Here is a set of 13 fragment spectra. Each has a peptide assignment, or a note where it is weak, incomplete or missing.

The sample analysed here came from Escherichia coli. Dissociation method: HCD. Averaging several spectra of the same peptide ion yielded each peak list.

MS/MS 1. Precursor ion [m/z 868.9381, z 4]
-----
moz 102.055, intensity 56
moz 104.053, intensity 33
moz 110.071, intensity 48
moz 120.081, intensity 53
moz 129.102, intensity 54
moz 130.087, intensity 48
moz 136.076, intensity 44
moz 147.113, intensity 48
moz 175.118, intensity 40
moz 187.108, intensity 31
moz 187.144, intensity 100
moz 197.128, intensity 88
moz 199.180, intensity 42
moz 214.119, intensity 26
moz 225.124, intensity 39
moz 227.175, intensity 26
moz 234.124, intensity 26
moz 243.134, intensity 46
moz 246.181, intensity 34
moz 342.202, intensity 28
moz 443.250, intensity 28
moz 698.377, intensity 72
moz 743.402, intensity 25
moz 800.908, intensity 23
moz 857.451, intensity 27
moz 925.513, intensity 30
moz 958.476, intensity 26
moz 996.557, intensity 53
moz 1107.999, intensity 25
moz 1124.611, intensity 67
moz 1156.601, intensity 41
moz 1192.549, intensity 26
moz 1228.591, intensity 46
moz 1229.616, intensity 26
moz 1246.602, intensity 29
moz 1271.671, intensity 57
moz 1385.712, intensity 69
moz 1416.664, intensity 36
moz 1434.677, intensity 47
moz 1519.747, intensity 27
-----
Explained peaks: {"imm E": 102.055, "imm M": 104.053, "imm F": 120.081, "y1-H2O": 129.102, "y1-NH3": 130.087, "imm Y": 136.076, "y1": 147.113, "a2": 197.128, "int(LL-CO)": 199.180, "b2": 225.124, "int(LL)": 227.175, "int(LE)": 243.134, "y2": 246.181, "int(LLD)": 342.202, "int(TLLD)": 443.250, "y6": 698.377, "y13^2": 743.402, "y14^2": 800.908, "y15^2": 857.451, "y8": 925.513, "y9": 996.557, "y10": 1124.611, "b10": 1228.591, "y11": 1271.671}
Interpretation: E[Glu->pyro-Glu]LEETIRPYDM[Oxidation]GITLLDVN[Deamidated]FQAARPPEEVK
Confidence in the match: 0.90
Backbone bonds with an ion: 12 of 29; From protein: Modulator of FtsH protease HflK (hflK, P0ABC7); Order not shown by the fragments: E1-L2, E3-D10, M11-L15, V18-N19, A23-R24, P25-E28

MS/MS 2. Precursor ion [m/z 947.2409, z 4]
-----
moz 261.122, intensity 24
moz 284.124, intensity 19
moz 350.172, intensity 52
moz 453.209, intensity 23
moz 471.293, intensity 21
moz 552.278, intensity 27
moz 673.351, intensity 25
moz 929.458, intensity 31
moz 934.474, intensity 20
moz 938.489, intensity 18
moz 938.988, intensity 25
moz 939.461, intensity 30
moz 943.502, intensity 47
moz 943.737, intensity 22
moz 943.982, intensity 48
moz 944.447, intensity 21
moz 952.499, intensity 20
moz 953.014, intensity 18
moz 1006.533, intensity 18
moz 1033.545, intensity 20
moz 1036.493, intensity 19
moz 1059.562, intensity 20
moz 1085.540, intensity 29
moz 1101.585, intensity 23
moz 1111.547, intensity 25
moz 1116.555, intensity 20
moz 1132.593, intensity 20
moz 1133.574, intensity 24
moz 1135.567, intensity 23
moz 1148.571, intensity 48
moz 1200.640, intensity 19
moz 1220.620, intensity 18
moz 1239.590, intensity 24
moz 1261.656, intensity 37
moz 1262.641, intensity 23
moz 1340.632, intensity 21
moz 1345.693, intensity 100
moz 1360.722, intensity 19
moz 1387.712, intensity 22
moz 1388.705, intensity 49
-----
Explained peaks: {"int(PDA)": 284.124, "y17-H2O^2": 943.502, "y17-NH3^2": 943.982, "y17^2": 952.499, "y17^2+i": 953.014, "y9": 1033.545, "b11-NH3": 1135.567, "y10": 1148.571, "y11": 1261.656, "precursor^3": 1262.641, "y12": 1360.722}
Interpretation: E[Glu->pyro-Glu]LEKLENSLGGIKDM[Oxidation]GGLPDALFVIDADHEHIAIK
Confidence in the match: 0.60
Close rivals: something else, 0.40

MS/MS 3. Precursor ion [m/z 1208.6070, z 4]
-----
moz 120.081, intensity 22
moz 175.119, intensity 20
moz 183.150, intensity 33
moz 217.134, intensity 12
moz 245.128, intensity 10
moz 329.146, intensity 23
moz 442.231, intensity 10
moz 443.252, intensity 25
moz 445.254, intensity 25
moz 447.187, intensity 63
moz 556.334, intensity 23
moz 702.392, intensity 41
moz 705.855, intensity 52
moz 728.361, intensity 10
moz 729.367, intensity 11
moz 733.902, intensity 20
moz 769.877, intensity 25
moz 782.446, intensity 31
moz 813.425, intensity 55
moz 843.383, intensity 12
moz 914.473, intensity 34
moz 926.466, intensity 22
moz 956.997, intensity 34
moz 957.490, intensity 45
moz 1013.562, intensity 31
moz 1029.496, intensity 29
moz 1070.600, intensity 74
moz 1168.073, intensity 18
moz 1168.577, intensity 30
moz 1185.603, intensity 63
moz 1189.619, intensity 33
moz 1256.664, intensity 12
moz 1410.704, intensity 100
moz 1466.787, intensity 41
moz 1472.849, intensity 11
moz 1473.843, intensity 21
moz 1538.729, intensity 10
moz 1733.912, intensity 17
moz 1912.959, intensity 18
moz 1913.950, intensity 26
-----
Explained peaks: {"imm F": 120.081, "y1": 175.119, "b3": 329.146, "b4": 442.231, "y4": 445.254, "y14^2": 705.855, "b14^2": 769.877, "b7": 782.446, "y8": 813.425, "y9": 914.473, "b17^2": 926.466, "y10": 1029.496, "y12": 1185.603, "y14": 1410.704, "y17": 1733.912}
Interpretation: DNVLLARPDASEQELQ[Deamidated]AALDN[Deamidated]AWVSEFLPLLPQGVDTPVGDQAAR
Confidence in the match: 0.85
Close rivals: DNVLLARPDASEQ[Deamidated]ELQAALDN[Deamidated]AWVSEFLPLLPQGVDTPVGDQAAR, 0.05
The peaks do not settle the modification site.
Backbone bonds with an ion: 13 of 44; From protein: Glutathione/L-cysteine transport system ATP-binding/permease protein CydD (cydD, P29018); Order not shown by the fragments: D1-V3, L5-R7, P8-E14, L15-A17, A18-L28, P29-L31, P32-Q33, G34-V35, P38-D41, Q42-A44

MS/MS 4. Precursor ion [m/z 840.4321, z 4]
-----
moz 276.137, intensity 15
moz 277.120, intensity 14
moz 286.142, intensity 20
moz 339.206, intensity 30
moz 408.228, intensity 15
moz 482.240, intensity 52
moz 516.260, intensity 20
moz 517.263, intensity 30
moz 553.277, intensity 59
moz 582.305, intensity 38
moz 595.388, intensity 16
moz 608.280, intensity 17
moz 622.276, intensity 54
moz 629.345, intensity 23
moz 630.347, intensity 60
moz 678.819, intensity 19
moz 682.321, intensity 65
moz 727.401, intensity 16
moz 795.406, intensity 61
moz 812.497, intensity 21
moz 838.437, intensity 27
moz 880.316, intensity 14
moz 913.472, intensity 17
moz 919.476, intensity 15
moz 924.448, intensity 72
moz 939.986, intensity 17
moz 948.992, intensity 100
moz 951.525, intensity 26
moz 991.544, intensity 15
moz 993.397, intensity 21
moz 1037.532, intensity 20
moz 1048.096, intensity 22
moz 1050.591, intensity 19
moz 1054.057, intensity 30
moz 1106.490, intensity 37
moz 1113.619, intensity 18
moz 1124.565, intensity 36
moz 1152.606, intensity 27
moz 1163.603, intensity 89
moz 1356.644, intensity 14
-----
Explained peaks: {"int(IN[Deamidated]G)": 286.142, "int(PLQ)": 339.206, "y4": 482.240, "y5": 553.277, "y6": 682.321, "y7": 795.406, "b16^2": 913.472, "y8": 924.448, "b17-H2O^2": 939.986, "b17^2": 948.992, "y9": 1037.532, "b19^2": 1054.057, "y10": 1124.565, "b21-H2O^2": 1152.606}
Interpretation: E[Glu->pyro-Glu]GVINKDIN[Deamidated]GVVRWDFAPLQSLELEAGYSR
Confidence in the match: 0.75
Close rivals: E[Glu->pyro-Glu]GVIN[Deamidated]KDINGVVRWDFAPLQSLELEAGYSR, 0.10
The peaks do not settle the modification site.
From protein: Ferrienterobactin receptor (fepA, P05825)

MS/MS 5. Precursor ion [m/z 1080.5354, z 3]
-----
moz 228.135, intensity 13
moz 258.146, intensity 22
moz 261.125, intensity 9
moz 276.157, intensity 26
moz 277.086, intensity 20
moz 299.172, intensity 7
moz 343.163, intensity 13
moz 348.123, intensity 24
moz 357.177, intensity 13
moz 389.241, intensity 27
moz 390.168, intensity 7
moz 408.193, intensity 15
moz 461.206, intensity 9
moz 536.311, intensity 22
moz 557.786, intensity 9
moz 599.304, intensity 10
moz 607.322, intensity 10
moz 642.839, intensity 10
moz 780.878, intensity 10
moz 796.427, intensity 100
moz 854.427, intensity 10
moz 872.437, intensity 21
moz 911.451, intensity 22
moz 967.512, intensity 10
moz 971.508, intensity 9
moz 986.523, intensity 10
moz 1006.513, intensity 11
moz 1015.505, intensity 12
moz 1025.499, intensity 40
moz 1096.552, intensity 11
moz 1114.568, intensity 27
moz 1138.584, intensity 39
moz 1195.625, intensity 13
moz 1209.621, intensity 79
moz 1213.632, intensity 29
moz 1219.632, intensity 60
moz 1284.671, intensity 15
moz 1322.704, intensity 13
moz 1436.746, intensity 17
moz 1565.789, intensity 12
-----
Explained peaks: {"int(LN)": 228.135, "y2-H2O": 258.146, "int(PY)": 261.125, "y2": 276.157, "int(M[Oxidation]E)": 277.086, "int(ALN)": 299.172, "int(LND)": 343.163, "int(AM[Oxidation]E)": 348.123, "y3": 389.241, "int(M[Oxidation]EL)": 390.168, "int(PYF)": 408.193, "int(AM[Oxidation]EL)": 461.206, "y4": 536.311, "b10^2": 557.786, "b11^2": 607.322, "b12^2": 642.839, "b14^2": 780.878, "y6": 796.427, "b8-H2O": 854.427, "b8": 872.437, "y7": 911.451, "b9-H2O": 967.512, "y8": 1025.499, "b10-H2O": 1096.552, "b10": 1114.568, "y9": 1138.584, "b11-H2O": 1195.625, "y10": 1209.621, "b11": 1213.632, "b12": 1284.671, "y11": 1322.704}
Interpretation: ELGTKDDLLEVAM[Oxidation]ELEN[Deamidated]IALNDPYFIEK
Confidence in the match: 0.99
Backbone bonds with an ion: 14 of 27; From protein: Citrate synthase (gltA, P0ABH7); Order not shown by the fragments: E1-L8, L9-E10, M13-E14, L15-N17, P23-Y24, E27-K28

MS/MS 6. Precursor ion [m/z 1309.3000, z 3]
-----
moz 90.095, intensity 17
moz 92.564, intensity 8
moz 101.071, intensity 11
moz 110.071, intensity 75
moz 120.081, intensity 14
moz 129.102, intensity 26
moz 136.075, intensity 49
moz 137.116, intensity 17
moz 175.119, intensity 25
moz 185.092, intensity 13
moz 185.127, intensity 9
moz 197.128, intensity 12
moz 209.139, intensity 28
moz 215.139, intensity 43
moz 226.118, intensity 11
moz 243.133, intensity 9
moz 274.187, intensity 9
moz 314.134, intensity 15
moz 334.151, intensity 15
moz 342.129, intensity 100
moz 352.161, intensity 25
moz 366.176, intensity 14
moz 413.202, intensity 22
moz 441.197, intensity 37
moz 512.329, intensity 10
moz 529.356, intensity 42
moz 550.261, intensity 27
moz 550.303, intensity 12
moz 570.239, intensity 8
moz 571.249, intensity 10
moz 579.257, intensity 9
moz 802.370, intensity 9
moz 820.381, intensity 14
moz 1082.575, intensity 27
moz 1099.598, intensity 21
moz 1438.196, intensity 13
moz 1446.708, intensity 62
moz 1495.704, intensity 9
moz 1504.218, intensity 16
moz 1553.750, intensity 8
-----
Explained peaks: {"imm Q": 101.071, "imm H": 110.071, "imm F": 120.081, "imm Y": 136.075, "y1": 175.119, "a2": 215.139, "b2": 243.133, "y2": 274.187, "int(PDE)": 342.129, "int(HVD)": 352.161, "int(EVH)": 366.176, "int(PDEV)": 441.197, "y4-NH3": 512.329, "y4": 529.356, "y9^2": 550.303, "int(PPFND)": 571.249, "b7-H2O": 802.370, "b7": 820.381, "y9-NH3": 1082.575, "y9": 1099.598, "y23-NH3^2": 1438.196, "y23^2": 1446.708, "y24-NH3^2": 1495.704, "y24^2": 1504.218, "y25^2": 1553.750}
Interpretation: EIPDEVHVDPYLCTYYYEINNQKPPFNDVRVR
Confidence in the match: 0.90
Backbone bonds with an ion: 8 of 31; From protein: Periplasmic oligopeptide-binding protein OppA (oppA, P23843); Order not shown by the fragments: E1-I2, P3-H7, P10-K23, P24-D28, V29-R30

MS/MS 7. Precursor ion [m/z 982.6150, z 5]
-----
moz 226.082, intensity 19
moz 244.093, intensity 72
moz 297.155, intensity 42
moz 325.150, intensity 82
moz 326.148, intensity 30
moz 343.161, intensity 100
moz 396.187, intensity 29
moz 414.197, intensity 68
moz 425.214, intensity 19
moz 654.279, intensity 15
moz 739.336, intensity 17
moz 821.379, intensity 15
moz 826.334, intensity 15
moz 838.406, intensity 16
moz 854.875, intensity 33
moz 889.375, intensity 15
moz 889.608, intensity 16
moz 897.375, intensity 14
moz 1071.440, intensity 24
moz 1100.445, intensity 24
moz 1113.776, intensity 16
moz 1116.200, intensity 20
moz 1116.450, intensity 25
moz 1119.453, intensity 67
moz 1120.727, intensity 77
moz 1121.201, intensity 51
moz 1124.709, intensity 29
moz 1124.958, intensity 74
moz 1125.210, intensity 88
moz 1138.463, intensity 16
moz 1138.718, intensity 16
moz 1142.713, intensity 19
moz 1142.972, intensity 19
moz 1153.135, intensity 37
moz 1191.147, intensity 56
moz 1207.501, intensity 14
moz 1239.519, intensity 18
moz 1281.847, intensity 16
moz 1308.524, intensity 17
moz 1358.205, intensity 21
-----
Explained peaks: {"b2-H2O": 226.082, "b2": 244.093, "b3-H2O": 325.150, "int(PNN)": 326.148, "b3": 343.161, "b4-H2O": 396.187, "b4": 414.197, "int(PNNV)": 425.214, "int(PNNVDN)": 654.279, "b7": 739.336, "b8-NH3": 821.379, "b8": 838.406, "y14^2": 854.875, "y29^3": 1071.440, "y30^3": 1100.445, "y31^3": 1119.453, "y32^3": 1153.135, "y33^3": 1191.147, "y21^2": 1207.501, "b12": 1239.519, "y23^2": 1308.524}
Interpretation: ENVAPNNVDNN[Deamidated]GVNTGSGGTMLHSDGSSMNNDGMTKDEEHKNTMC[Carbamidomethyl]K
Confidence in the match: 0.65
Close rivals: ENVAPNNVDN[Deamidated]NGVNTGSGGTMLHSDGSSMNNDGMTKDEEHKNTMC[Carbamidomethyl]K, 0.10; ENVAPNNVDNNGVN[Deamidated]TGSGGTMLHSDGSSMNNDGMTKDEEHKNTMC[Carbamidomethyl]K, 0.05; something else, 0.20
The peaks do not settle the modification site.
From protein: Uncharacterized protein YbgS (ybgS, P0AAV6)

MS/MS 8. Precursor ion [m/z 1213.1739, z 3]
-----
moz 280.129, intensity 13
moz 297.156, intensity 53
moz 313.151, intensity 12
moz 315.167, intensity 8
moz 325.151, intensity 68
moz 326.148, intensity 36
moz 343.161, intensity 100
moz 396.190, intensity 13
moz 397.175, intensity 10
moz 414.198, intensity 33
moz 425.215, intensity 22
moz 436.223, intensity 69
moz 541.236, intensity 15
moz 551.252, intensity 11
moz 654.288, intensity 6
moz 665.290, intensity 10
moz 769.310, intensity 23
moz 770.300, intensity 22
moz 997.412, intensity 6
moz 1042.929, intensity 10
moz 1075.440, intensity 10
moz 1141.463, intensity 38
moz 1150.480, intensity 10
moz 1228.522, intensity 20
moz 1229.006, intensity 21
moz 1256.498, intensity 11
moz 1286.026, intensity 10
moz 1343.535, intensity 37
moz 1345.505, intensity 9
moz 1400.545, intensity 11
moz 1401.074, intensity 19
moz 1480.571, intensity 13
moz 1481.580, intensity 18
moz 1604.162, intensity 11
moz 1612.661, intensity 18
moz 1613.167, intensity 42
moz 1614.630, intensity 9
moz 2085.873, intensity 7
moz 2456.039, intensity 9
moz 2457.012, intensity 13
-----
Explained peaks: {"a3": 315.167, "b3-H2O": 325.151, "int(PNN)": 326.148, "b3": 343.161, "b4-H2O": 396.190, "b4-NH3": 397.175, "b4": 414.198, "int(PNNV)": 425.215, "y4": 436.223, "y5": 551.252, "int(PNNVDN)": 654.288, "y6": 665.290, "y9": 997.412, "y11": 1141.463, "y23^2": 1150.480, "y25^2": 1228.522, "y25^2+i": 1229.006, "y12": 1256.498, "y26^2": 1286.026, "y13": 1343.535, "y28^2": 1400.545, "y14": 1480.571, "y14+i": 1481.580, "y32-NH3^2": 1604.162, "y32^2": 1612.661, "y32^2+i": 1613.167, "y25": 2456.039, "y25+i": 2457.012}
Interpretation: ENVAPNNVDNN[Deamidated]GVN[Deamidated]TGSGGTMLHSDGSSMNNDGMTK
Confidence in the match: 0.80
Close rivals: something else, 0.20

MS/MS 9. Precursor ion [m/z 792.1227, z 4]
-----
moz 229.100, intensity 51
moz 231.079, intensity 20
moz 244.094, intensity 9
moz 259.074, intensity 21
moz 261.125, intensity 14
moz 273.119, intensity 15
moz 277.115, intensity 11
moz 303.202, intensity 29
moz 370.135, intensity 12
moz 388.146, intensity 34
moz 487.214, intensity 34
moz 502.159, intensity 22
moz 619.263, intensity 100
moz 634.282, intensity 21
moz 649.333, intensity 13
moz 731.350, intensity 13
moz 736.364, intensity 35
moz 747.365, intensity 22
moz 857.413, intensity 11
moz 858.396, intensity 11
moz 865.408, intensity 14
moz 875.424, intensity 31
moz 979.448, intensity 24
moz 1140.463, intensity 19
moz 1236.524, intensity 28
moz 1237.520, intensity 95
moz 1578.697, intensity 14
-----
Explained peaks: {"int(PM)": 229.100, "int(YP)": 261.125, "int(SGQ)": 273.119, "y3": 303.202, "b4-H2O": 370.135, "b4": 388.146, "b5": 487.214, "int(PC[Carbamidomethyl]N[Deamidated]E)": 502.159, "y11^2": 619.263, "b6": 634.282, "y6": 649.333, "y7": 736.364, "b7": 747.365, "b8-H2O": 857.413, "b8-NH3": 858.396, "y8": 865.408, "b8": 875.424, "y10": 1140.463, "y11": 1237.520, "y14": 1578.697}
Interpretation: DSGQVFLQPLNPQYPMIPC[Carbamidomethyl]N[Deamidated]ESC[Carbamidomethyl]SVVGK
Confidence in the match: 0.90
Backbone bonds with an ion: 12 of 27; Order not shown by the fragments: D1-Q4, P9-Y14, P15-I17, C19-N20, C23-V25, V26-K28

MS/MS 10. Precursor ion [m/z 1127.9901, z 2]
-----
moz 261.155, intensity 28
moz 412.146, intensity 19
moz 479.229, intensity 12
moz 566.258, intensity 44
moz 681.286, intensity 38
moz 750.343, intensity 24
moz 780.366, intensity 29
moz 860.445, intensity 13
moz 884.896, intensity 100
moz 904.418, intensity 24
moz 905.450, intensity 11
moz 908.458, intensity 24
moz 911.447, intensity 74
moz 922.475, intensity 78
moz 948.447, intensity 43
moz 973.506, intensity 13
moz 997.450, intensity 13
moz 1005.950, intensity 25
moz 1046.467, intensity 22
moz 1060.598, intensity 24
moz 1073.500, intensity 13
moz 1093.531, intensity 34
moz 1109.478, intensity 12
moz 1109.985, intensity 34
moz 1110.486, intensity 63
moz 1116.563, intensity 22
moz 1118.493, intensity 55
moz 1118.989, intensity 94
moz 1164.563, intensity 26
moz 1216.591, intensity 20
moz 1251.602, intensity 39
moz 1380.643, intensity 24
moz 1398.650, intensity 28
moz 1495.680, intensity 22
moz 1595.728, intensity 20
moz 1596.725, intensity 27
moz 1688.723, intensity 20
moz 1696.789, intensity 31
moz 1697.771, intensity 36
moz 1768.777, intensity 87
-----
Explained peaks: {"y2": 261.155, "b4-H2O": 412.146, "y4": 479.229, "y5": 566.258, "y6": 681.286, "y7": 780.366, "y17-H2O^2": 904.418, "y8": 908.458, "y19-NH3^2": 997.450, "y19^2": 1005.950, "y10": 1093.531, "precursor-H2O^2": 1118.989, "y11": 1164.563, "y12": 1251.602, "y13": 1380.643, "y14": 1495.680, "y15": 1596.725, "y16": 1697.771}
Interpretation: EN[Deamidated]NAQTTN[Deamidated]ESAGQKVDSSMNK
Confidence in the match: 0.85
Close rivals: ENN[Deamidated]AQTTN[Deamidated]ESAGQKVDSSMNK, 0.10
The peaks do not settle the modification site.
Backbone bonds with an ion: 14 of 20; From protein: Osmotically-inducible protein Y (osmY, P0AFH8); Order not shown by the fragments: E1-N2, N3-Q5, G12-Q13, S18-M19, N20-K21

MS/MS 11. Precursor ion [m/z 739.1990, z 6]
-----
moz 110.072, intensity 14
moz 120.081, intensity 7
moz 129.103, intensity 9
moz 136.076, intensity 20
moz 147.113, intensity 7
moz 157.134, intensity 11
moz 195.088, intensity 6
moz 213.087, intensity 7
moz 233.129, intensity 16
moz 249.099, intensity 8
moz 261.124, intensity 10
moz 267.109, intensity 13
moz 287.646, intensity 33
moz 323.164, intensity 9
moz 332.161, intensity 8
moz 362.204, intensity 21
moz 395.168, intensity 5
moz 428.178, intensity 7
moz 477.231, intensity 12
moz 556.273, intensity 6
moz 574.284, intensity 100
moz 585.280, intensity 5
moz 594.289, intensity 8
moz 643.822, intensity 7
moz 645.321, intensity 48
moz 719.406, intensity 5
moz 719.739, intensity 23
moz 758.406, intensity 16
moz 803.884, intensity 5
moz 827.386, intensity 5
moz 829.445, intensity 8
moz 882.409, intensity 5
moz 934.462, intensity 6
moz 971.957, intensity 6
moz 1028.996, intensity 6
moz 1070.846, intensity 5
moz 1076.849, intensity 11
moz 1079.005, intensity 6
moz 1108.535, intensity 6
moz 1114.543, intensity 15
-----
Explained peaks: {"imm H": 110.072, "imm F": 120.081, "y1-H2O": 129.103, "imm Y": 136.076, "y1": 147.113, "int(HG)": 195.088, "int(PD)": 213.087, "int(PY-CO)": 233.129, "b2-H2O": 249.099, "int(PY)": 261.124, "b2": 267.109, "y5^2": 287.646, "y6^2": 323.164, "int(PYA)": 332.161, "y3": 362.204, "b3": 395.168, "int(PDSQ)": 428.178, "y4": 477.231, "y5-H2O": 556.273, "y5": 574.284, "b10-H2O^2": 585.280, "b10^2": 594.289, "b11^2": 643.822, "y6": 645.321, "y7": 758.406, "y8": 829.445, "b24^3": 882.409, "b29^3": 1076.849, "b19-H2O^2": 1079.005, "b30^3": 1114.543}
Interpretation: EHQDKFTTSLVYLSDHGESLGENGIYLHGLPYAIAPDSQK
Confidence in the match: 0.90
Backbone bonds with an ion: 14 of 39; From protein: Phosphoethanolamine transferase EptA (eptA, P30845); Order not shown by the fragments: E1-H2, D4-L10, Y12-G24, I25-G29, P31-Y32, S38-Q39

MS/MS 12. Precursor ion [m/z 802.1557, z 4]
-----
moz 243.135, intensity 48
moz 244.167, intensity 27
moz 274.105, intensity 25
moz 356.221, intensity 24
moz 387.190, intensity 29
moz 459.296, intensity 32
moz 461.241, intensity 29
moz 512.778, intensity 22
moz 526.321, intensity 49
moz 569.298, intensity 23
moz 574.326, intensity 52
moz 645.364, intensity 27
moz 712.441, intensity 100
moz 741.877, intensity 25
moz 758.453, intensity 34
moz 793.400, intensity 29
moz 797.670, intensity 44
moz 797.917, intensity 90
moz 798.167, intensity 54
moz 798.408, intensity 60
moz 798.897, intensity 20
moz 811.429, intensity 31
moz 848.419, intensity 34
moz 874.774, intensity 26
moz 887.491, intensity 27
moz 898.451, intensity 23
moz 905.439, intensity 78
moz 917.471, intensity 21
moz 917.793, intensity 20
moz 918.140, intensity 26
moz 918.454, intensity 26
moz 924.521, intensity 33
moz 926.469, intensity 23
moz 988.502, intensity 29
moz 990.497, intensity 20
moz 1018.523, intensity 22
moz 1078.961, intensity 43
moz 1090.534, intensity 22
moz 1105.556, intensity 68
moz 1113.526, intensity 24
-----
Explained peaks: {"b2": 243.135, "b3": 356.221, "y4": 459.296, "y9^2": 512.778, "y5": 574.326, "y6": 645.364, "y7": 758.453, "precursor-H2O^4": 797.670, "y14^2": 797.917, "y14^2+i": 798.408, "y14^2+2i": 798.897, "y22^3": 874.774, "y8": 887.491, "y16-NH3^2": 917.471, "y23^3": 917.793, "y23^3+i": 918.140, "y25^3": 988.502, "y17^2": 990.497, "b9": 1113.526}
Interpretation: EILVEHYDNIEQKIDNIDHEIADLQAK
Confidence in the match: 0.99
Backbone bonds with an ion: 13 of 26; Order not shown by the fragments: E1-I2, H6-N9, E11-K13, I14-D18, L24-K27

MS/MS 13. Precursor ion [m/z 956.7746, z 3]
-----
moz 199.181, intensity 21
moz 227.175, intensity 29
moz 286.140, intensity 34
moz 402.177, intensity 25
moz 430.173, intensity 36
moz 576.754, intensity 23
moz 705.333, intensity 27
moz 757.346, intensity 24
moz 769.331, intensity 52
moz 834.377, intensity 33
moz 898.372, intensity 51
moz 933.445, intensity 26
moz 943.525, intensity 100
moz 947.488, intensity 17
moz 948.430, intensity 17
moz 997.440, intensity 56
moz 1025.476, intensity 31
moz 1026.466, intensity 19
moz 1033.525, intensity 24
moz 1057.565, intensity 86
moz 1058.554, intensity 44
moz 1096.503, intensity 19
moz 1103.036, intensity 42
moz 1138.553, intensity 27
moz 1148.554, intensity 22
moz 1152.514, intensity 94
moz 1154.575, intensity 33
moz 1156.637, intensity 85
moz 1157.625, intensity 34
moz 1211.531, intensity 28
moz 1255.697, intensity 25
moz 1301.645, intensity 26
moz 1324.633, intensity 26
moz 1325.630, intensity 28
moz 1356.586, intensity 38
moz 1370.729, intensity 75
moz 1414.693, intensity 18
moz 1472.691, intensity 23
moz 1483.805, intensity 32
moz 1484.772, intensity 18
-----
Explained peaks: {"b3": 286.140, "y6-CH4SO": 705.333, "y6": 769.331, "y7-CH4SO": 834.377, "y7": 898.372, "y8-CH4SO": 933.445, "y8": 997.440, "y9": 1096.503, "y10": 1211.531}
Interpretation: EGVITVEEGSGLEN[Deamidated]ELDVVEGM[Oxidation]QFDR
Confidence in the match: 0.90
Backbone bonds with an ion: 6 of 25; Order not shown by the fragments: E1-V3, I4-L16, G21-R26